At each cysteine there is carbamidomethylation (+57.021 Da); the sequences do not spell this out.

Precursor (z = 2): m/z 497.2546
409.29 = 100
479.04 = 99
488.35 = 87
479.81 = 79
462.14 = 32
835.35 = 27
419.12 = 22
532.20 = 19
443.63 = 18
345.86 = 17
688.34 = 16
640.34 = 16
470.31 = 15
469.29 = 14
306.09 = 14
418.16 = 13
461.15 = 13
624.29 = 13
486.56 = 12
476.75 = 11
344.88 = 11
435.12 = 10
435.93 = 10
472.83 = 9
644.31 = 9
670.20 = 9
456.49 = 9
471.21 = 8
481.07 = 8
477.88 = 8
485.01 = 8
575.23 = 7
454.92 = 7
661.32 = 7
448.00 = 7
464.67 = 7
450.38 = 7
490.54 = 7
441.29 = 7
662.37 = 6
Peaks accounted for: 306.09: y2, 419.12: y3, 532.20: y4, 661.32: y5, 835.35: y7, 418.16: y7^2, 462.14: b5, 575.23: b6, 688.34: b7, 644.31: y5-NH3, 409.29: y7-H2O^2, 670.20: b7-H2O, 488.35: precursor-H2O^2
Proposed sequence: ASSSELIMR
Probability: 99%
Also possible: none close
Modifications: none; Elemental formula: C40H72N12O15S; Theoretical neutral mass: 992.4961 Da; Mass error: -1.4 ppm; Bond coverage: 5 of 8; Neutral mass: 992.495 Da; Stretches of unproven order: A1-S2, M8-R9

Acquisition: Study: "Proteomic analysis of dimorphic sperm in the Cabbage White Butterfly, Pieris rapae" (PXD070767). Organism of origin: Pieris rapae rapae. The study characterizes the sperm proteome of the Cabbage White butterfly, comparing fertilizing eupyrene sperm with anucleate apyrene sperm. Sperm morphs were separated by panning from wild-caught adult males, pooled three males per biological replicate (six per morph), and analyzed label-free with technical replicates. Experimental condition: health: wild-caught adult male. Proteins were digested with trypsin. Run on Orbitrap Fusion Lumos, fragmented with CID. Fragment m/z values are accurate only to about 0.5.